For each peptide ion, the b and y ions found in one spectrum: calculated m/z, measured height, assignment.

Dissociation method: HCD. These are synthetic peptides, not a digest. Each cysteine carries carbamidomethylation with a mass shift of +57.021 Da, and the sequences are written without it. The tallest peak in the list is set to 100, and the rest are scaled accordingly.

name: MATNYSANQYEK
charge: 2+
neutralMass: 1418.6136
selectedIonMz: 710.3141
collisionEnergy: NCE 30
147.113:10 y(1)
203.085:33 b(2)
276.155:8 y(2)
304.133:16 b(3)
418.175:6 b(4)
439.219:19 y(3)
501.730:2 y(8) 2+
567.277:8 y(4)
581.239:7 b(5)
609.275:1 y(10) 2+
681.320:21 y(5)
752.357:37 y(6)
839.389:100 y(7)
981.409:1 b(9)
1002.453:61 y(8)
1116.496:31 y(9)
1217.543:28 y(10)
1288.580:9 y(11)

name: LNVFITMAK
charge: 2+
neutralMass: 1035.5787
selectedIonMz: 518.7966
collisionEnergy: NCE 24
147.113:3 y(1)
218.150:4 y(2)
228.134:100 b(2)
327.203:27 b(3)
349.190:5 y(3)
355.699:1 y(6) 2+
405.233:5 y(7) 2+
450.238:24 y(4)
462.255:2 y(8) 2+
474.271:4 b(4)
563.322:56 y(5)
587.355:2 b(5)
688.403:1 b(6)
710.391:96 y(6)
809.459:85 y(7)
819.443:1 b(7)
890.480:1 b(8)
923.502:28 y(8)

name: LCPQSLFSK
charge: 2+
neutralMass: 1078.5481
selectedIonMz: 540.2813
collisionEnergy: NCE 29
147.113:1 y(1)
234.145:2 y(2)
274.122:29 b(2)
381.213:3 y(3)
403.724:26 y(7) 2+
483.739:9 y(8) 2+
494.297:1 y(4)
581.329:7 y(5)
709.388:3 y(6)
806.441:100 y(7)
966.471:2 y(8)

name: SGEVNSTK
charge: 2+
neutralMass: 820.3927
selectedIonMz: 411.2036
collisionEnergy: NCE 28
145.061:57 b(2)
147.113:45 y(1)
248.160:14 y(2)
274.103:34 b(3)
335.193:19 y(3)
449.235:53 y(4)
548.304:100 y(5)
677.346:61 y(6)
734.368:62 y(7)

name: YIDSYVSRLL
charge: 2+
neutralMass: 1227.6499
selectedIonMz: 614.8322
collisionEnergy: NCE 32
132.102:1 y(1)
245.186:1 y(2)
277.155:12 b(2)
392.182:6 b(3)
401.287:2 y(3)
479.214:1 b(4)
488.319:13 y(4)
492.743:1 b(8) 2+
587.388:21 y(5)
642.277:1 b(5)
750.451:15 y(6)
837.483:33 y(7)
952.510:100 y(8)
984.479:2 b(8)
1065.594:8 y(9)
1097.563:1 b(9)

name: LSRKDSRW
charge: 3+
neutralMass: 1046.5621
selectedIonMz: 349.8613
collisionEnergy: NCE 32
205.097:3 y(1)
346.180:2 y(5) 2+
361.198:1 y(2)
424.230:5 y(6) 2+
448.230:40 y(3)
467.746:100 y(7) 2+
563.257:7 y(4)
600.346:2 b(5)
691.352:9 y(5)

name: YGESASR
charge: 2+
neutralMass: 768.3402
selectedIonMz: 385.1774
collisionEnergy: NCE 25
175.119:4 y(1)
210.614:1 y(4) 2+
221.092:26 b(2)
262.151:5 y(2)
333.188:9 y(3)
350.135:5 b(3)
420.220:37 y(4)
437.167:1 b(4)
549.263:41 y(5)
606.284:100 y(6)

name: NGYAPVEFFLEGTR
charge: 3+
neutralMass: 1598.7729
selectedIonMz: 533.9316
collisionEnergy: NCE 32
172.072:12 b(2)
175.119:22 y(1)
288.161:9 y(5) 2+
333.188:54 y(3)
335.135:44 b(3)
406.172:32 b(4)
462.231:100 y(4)
503.225:9 b(5)
575.315:91 y(5)
602.293:10 b(6)
722.383:41 y(6)
731.336:29 b(7)
869.452:29 y(7)
878.404:15 b(8)
998.494:16 y(8)

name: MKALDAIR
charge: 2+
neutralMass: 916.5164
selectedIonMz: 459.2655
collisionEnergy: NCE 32
175.119:9 y(1)
260.143:11 b(2)
288.203:1 y(2)
294.179:1 y(5) 2+
331.180:8 b(3)
359.240:21 y(3)
393.745:22 y(7) 2+
444.264:1 b(4)
474.267:13 y(4)
559.291:1 b(5)
587.351:24 y(5)
630.328:1 b(6)
658.388:100 y(6)
743.412:1 b(7)
786.483:13 y(7)

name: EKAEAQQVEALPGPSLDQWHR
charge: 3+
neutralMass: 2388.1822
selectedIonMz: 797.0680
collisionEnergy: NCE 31
175.119:12 y(1)
258.145:2 b(2)
312.178:7 y(2)
329.182:5 b(3)
393.193:5 b(7) 2+
427.717:2 y(6) 2+
442.727:6 b(8) 2+
458.225:4 b(4)
471.233:2 y(7) 2+
498.257:8 y(3)
507.249:8 b(9) 2+
519.759:40 y(8) 2+
529.262:4 b(5)
542.767:5 b(10) 2+
548.270:20 y(9) 2+
596.797:97 y(10) 2+
599.309:1 b(11) 2+
626.316:23 y(4)
653.339:5 y(11) 2+
657.320:5 b(6)
741.343:16 y(5)
785.379:11 b(7)
854.427:10 y(6)
884.447:7 b(8)
941.459:11 y(7)
1013.490:7 b(9)
1038.512:21 y(8)
1039.513:12 b(19) 2+
1066.530:9 y(19) 2+
1084.527:22 b(10)
1095.533:28 y(9)
1192.586:100 y(10)
1197.611:15 b(11)
1305.670:3 y(11)
1351.685:1 b(13)
1376.707:3 y(12)
1505.750:2 y(13)